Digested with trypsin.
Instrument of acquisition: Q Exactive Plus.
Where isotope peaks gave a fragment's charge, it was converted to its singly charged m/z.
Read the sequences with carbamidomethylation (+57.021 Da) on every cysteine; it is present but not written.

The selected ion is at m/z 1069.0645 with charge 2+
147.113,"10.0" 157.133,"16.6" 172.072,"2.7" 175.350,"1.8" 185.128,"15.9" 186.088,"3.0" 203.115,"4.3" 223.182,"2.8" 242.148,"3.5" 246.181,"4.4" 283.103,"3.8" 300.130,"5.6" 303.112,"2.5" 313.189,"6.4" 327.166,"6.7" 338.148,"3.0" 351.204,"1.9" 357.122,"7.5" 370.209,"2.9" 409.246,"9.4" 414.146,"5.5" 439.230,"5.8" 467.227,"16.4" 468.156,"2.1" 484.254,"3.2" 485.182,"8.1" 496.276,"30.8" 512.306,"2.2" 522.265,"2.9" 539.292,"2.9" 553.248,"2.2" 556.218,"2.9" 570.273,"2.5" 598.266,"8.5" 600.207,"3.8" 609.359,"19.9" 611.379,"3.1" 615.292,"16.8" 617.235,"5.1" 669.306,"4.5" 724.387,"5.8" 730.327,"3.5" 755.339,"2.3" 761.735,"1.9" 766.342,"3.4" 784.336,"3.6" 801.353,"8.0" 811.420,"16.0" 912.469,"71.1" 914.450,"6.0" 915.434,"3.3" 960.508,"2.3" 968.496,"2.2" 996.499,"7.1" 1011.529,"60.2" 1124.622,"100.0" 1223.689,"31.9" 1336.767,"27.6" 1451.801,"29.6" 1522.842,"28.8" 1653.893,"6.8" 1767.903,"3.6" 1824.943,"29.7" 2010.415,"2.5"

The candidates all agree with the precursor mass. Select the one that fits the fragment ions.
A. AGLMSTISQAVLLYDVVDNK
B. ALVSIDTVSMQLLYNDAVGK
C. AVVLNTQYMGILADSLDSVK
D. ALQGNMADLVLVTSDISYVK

Choice D, ALQGNMADLVLVTSDISYVK. Number of matched b and y ions: 2 for A, 2 for B, 2 for C and 24 for D.

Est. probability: 99%
Ions assigned:
147.113: y(1)+
157.133: a(2)+
172.072: int GN
185.128: b(2)+
186.088: int QG
242.148: int LQ
246.181: y(2)+
300.130: int QGN
303.112: int GNM
313.189: b(3)+
370.209: b(4)+
409.246: y(3)+
467.227: b(5)-NH3+
484.254: b(5)+
496.276: y(4)+
598.266: b(6)-NH3+
609.359: y(5)+
615.292: b(6)+
669.306: b(7)-NH3+
724.387: y(6)+
784.336: b(8)-NH3+
801.353: b(8)+
811.420: y(7)+
912.469: y(8)+
914.450: b(9)+
968.496: y(18)-NH3++
1011.529: y(9)+
1124.622: y(10)+
1223.689: y(11)+
1336.767: y(12)+
1451.801: y(13)+
1522.842: y(14)+
1653.893: y(15)+
1767.903: y(16)+
1824.943: y(17)+